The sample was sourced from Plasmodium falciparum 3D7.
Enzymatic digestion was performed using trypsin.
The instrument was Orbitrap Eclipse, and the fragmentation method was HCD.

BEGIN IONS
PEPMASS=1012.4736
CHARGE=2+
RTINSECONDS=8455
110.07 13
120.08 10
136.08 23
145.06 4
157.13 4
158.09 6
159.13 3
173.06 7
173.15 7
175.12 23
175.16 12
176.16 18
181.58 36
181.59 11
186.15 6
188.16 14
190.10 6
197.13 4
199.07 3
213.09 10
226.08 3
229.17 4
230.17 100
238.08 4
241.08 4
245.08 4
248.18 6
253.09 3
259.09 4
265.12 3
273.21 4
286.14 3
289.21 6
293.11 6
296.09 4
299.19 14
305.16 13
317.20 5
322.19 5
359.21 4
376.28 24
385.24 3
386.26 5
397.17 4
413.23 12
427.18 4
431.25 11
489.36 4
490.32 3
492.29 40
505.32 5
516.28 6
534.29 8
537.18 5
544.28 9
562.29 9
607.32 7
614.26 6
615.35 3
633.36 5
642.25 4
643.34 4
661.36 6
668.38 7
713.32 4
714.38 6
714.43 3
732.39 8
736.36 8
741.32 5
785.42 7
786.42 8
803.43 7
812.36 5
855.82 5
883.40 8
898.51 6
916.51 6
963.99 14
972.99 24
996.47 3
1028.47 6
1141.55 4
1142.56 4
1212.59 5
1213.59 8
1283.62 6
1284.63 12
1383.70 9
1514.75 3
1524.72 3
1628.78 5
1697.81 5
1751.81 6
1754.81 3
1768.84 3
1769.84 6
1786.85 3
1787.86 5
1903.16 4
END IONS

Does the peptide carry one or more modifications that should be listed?
The answer is yes: a TMT 6/10/11-plex tag on the N-terminus and phosphorylation on S1.

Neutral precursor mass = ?
2022.933 Da, found by subtracting 1.00728 from the m/z and multiplying the difference by 2.

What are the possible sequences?
(+229.16)-S(+79.97)NMVAAIYEEDAVFR
Probability: 99%

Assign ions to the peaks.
[(175.12, "y_1"), (322.19, "y_2"), (492.29, "y_4"), (607.32, "y_5"), (736.36, "y_6"), (1028.47, "y_8"), (1141.55, "y_9"), (1212.59, "y_10"), (1283.62, "y_11"), (397.17, "b_1"), (642.25, "b_3"), (741.32, "b_4"), (812.36, "b_5"), (883.40, "b_6"), (996.47, "b_7"), (158.09, "y_1-NH3"), (305.16, "y_2-NH3"), (413.23, "b_2-H3PO4"), (544.28, "b_3-H3PO4"), (643.34, "b_4-H3PO4"), (714.38, "b_5-H3PO4"), (785.42, "b_6-H3PO4"), (898.51, "b_7-H3PO4"), (614.26, "a_3"), (713.32, "a_4"), (286.14, "internal DAV"), (537.18, "internal YEED"), (120.08, "imm F"), (136.08, "imm Y"), (230.17, "tag ion"), (1142.56, "y_9 iso1")]

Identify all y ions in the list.
y1, y2, y4, y5, y6, y8, y9, y10 and y11.

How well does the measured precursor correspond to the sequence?
Since the calculated m/z is 1012.4735, the error works out to +0.1 ppm.

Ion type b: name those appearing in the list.
b1, b3, b4, b5, b6 and b7.